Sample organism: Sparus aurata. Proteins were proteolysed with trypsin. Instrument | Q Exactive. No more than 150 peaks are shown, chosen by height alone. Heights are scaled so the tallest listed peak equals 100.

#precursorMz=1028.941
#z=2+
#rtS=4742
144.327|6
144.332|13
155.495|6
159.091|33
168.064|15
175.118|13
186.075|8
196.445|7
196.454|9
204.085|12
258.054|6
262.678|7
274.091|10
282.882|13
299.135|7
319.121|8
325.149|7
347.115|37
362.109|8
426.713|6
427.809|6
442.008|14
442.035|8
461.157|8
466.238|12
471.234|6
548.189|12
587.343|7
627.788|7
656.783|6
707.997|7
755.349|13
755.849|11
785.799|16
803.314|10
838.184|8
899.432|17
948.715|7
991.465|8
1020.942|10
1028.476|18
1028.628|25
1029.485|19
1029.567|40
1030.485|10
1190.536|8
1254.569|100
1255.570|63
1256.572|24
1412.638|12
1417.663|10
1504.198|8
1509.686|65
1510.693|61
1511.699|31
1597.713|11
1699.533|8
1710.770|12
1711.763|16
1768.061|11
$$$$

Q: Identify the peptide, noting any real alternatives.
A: WC(+57.02)NSPGTPEEGFTQYQR, secure

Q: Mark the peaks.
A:
  175.118 y1
  466.238 y3
  899.432 y7
  1254.569 y10
  627.788 y10^2
  1412.638 y12
  1509.686 y13
  755.349 y13^2
  1710.770 y15
  347.115 b2
  461.157 b3
  548.189 b4
  803.314 b7
  319.121 a2
  299.135 int NSP
  362.109 int C(+57.02)NS
  159.091 imm W
  755.849 y13^2+i
  1255.570 y10+i
  1256.572 y10+2i
  1510.693 y13+i
  1511.699 y13+2i
  1711.763 y15+i

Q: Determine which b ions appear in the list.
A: b2, b3, b4 and b7.

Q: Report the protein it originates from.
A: THO complex 7 (THOC7, A0A671UKD3), residues 37 to 53.

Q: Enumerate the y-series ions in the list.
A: y1, y3, y7, y10, y12, y13 and y15.